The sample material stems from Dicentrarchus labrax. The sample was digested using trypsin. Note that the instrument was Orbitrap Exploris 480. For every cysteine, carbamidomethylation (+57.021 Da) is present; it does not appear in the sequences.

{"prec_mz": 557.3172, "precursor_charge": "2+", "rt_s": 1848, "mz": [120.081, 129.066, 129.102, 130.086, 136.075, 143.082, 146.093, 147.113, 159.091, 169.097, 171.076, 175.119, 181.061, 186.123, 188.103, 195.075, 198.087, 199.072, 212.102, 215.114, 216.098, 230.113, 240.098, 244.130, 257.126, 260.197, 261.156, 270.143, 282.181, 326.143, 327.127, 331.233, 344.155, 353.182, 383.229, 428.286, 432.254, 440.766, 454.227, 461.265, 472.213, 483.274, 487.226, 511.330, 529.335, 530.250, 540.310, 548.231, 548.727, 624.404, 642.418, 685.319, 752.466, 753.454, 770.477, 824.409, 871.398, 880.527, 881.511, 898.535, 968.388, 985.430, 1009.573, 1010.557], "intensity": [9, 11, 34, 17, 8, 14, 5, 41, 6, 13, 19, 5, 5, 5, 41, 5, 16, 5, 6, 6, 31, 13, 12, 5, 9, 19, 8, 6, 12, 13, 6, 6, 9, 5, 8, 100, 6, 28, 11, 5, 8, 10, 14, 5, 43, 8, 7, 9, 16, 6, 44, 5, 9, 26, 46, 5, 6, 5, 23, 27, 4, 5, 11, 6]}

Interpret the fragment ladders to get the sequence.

Neutral mass 1112.620 Da (precursor m/z 557.3172, 2+).

We read the y series from the C-terminus, starting from water plus a proton (19.018):
y1 147.113: +128.095 = K
y2 260.197: +113.084 = L/I
y3 331.233: +71.036 = A
y4 428.286: +97.053 = P
y5 529.335: +101.049 = T
y6 642.418: +113.083 = L/I
y7 770.477: +128.059 = Q
y8 898.535: +128.058 = Q
Gap between the last y ion and the whole peptide (MH+): 215.09 = a gap that may be N + T, or Q + S (this step gives no order)

The b ions, taken from the N-terminus, build up from a proton (1.007):
b2 216.098: +215.091 = a gap that may be N + T, or Q + S (this step gives no order)
b3 344.155: +128.057 = Q
b4 472.213: +128.058 = Q

Sequence with mass gaps: <gap 215.091>QQLTPALK. Leu and Ile weigh the same, so both are written L.

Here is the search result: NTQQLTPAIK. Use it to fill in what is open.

NT accounts for the 215.091 gap (calc. 215.091).
Total: 1112.619 Da calculated, 1112.620 Da from the precursor.

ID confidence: 0.99
Labelled peaks: 147.11 [y1 +K]; 260.20 [y2 +I]; 331.23 [y3 +A]; 428.29 [y4 +P]; 529.34 [y5 +T]; 642.42 [y6 +L]; 770.48 [y7 +Q]; 898.54 [y8 +Q]; 216.10 [b2 +NT]; 344.16 [b3 +Q]; 472.21 [b4 +Q]; 129.10 [y1-H2O]; 130.09 [y1-NH3]; 624.40 [y6-H2O]; 752.47 [y7-H2O]; 753.45 [y7-NH3]; 880.53 [y8-H2O]; 881.51 [y8-NH3]; 440.77 [y8-H2O^2+]; 198.09 [b2-H2O]; 199.07 [b2-NH3]; 326.14 [b3-H2O]; 327.13 [b3-NH3]; 188.10 [a2]; 169.10 [int. PA]; 212.10 [int. TQ-H2O]; 230.11 [int. TQ]; 257.13 [int. QQ]; 270.14 [int. TPA]; 282.18 [int. PAI]; 383.23 [int. LTPA]